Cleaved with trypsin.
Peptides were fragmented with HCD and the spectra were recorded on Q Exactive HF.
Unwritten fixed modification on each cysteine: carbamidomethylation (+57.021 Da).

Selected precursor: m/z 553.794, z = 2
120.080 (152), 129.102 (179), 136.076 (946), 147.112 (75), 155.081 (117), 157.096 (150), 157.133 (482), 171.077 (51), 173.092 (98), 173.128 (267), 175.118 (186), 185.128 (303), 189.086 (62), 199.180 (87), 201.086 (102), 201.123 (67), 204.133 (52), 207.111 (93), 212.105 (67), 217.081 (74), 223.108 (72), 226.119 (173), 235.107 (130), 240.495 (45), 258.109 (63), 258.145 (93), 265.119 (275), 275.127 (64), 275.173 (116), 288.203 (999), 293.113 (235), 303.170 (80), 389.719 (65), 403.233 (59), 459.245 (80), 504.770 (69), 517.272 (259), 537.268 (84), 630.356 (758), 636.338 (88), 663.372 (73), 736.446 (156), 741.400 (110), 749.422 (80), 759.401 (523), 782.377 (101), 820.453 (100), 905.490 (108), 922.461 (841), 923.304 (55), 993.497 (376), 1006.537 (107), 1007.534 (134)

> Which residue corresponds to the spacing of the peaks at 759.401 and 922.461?
Taking the difference yields 163.060, in agreement with tyrosine (Y), residue mass 163.063.

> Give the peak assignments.
* 175.118 = y1 +R
* 288.203 = y2 +L
* 403.233 = y3 +D
* 517.272 = y4 +N
* 630.356 = y5 +I
* 759.401 = y6 +E
* 922.461 = y7 +Y
* 993.497 = y8 +A
* 185.128 = b2 +LA
* 157.133 = a2
* 207.111 = int. AY-28
* 235.107 = int. AY
* 265.119 = int. YE-28
* 293.113 = int. YE
* 136.076 = immonium Y

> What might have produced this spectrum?
LAYEINDLR
Certainty: very strong, 99%
Runners-up: -

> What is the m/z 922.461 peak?
Assignment for m/z 922.461: y7, i.e. the last 7 residues (YEINDLR), charge 1+.